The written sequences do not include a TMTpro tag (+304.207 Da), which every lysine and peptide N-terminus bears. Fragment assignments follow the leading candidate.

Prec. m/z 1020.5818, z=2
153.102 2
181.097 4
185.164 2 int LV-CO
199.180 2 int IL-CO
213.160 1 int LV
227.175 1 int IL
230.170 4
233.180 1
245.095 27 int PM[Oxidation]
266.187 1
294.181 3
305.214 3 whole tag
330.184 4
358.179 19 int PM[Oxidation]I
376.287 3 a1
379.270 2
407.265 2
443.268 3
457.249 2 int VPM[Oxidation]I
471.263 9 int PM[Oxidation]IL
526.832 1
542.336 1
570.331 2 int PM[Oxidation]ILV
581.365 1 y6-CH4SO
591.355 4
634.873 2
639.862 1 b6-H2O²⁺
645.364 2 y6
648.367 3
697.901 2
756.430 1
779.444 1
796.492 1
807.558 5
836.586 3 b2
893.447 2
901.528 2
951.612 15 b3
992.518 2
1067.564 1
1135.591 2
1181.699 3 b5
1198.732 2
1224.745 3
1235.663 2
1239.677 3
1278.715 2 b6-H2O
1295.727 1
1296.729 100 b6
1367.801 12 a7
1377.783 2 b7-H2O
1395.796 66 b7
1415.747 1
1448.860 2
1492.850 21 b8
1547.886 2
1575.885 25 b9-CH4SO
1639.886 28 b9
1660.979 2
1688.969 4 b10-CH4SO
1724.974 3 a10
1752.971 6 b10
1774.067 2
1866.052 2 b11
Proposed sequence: VKDTEDVPM[Oxidation]ILVG 0.80 or VKDTEDVP[Oxidation]MILVG 0.20
The peaks do not settle the modification site.

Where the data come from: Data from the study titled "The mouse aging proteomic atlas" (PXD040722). The sample was prepared from Mus musculus. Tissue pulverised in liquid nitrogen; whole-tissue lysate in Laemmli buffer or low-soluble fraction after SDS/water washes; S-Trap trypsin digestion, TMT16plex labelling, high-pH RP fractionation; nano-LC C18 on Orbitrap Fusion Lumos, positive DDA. Sample details: strain: C57BL/6J; genotype: wild type; mixed in run: ages 6, 15, 24 and 30 months. Protease for the digest: trypsin. The measurements were made on Orbitrap Fusion Lumos.